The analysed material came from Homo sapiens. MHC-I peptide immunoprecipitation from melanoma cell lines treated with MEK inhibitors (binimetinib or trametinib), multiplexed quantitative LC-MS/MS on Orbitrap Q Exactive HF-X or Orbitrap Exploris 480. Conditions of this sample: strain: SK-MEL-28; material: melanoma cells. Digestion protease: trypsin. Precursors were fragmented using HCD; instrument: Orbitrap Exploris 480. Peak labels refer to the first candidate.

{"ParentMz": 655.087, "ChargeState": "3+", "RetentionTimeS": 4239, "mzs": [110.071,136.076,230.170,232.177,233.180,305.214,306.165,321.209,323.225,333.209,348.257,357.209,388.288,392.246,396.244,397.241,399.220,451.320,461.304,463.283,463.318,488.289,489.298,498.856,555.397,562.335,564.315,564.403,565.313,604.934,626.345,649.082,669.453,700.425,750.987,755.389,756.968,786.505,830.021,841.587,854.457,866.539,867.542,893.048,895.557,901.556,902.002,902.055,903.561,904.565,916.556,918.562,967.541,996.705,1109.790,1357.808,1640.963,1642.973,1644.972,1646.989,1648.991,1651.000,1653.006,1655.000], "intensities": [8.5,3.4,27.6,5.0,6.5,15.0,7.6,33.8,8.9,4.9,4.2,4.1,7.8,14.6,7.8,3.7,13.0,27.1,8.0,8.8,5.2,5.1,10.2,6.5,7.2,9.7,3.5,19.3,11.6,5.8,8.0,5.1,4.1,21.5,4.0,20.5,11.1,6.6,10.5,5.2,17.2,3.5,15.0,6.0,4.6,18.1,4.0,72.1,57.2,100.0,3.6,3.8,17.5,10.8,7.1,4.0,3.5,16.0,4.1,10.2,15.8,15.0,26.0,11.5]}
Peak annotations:
  451.320 y(1) +K(tmtpro)
  564.403 y(2) +L
  996.705 y(3) +K(tmtpro)
  498.856 y(3)^2
  1109.790 y(4) +I
  555.397 y(4)^2
  604.934 y(5)^2 +V
  669.453 y(6)^2 +E
  750.987 y(7)^2 +Y
  786.505 y(8)^2 +A
  392.246 b(1) +(tmtpro)-S
  463.283 b(2) +A
  626.345 b(3) +Y
  755.389 b(4) +E
  854.457 b(5) +V
  967.541 b(6) +I
  700.425 b(7)^2 +K(tmtpro)
  756.968 b(8)^2 +L
  649.082 precursor-H2O^3
  136.076 imm(Y)
  305.214 intact tag
Call: (tmtpro)-SAYEVIK(tmtpro)LK(tmtpro)
Confidence: confident
Close rivals: none
Formula: C73[13C]21H158N14[15N]6O23
Intensity explained: 28%
Precursor neutral mass: 1962.239 Da
Specificity: one end was not made by the enzyme
Residues whose order the peaks leave open: none